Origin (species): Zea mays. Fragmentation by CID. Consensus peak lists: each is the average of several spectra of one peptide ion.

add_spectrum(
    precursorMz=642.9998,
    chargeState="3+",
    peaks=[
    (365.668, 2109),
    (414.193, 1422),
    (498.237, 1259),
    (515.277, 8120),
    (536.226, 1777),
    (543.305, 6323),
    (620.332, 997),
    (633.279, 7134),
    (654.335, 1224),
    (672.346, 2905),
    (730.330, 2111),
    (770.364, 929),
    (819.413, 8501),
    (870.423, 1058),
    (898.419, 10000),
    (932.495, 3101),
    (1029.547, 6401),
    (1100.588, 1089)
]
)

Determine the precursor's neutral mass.
1925.978 Da = 3 × (m/z − 1.00728).

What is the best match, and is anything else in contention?
DYKEPPPAPLFEPGELK (99%)

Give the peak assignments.
* 365.668 = b6^2+
* 414.193 = b7^2+
* 498.237 = b9^2+
* 515.277 = y9^2+
* 536.226 = b4
* 543.305 = y5
* 633.279 = b5
* 654.335 = y6-18
* 672.346 = y6
* 730.330 = b6
* 819.413 = y7
* 870.423 = a8
* 898.419 = b8
* 932.495 = y8
* 1029.547 = y9
* 1100.588 = y10

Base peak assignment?
The m/z 898.419 peak is b8, meaning the first 8 residues (DYKEPPPA), charge 1+.

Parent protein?
Aquaporin PIP1-1 (PIP1-1, Q41870), residues 32 to 48 (other genes whose proteins hold it: 2).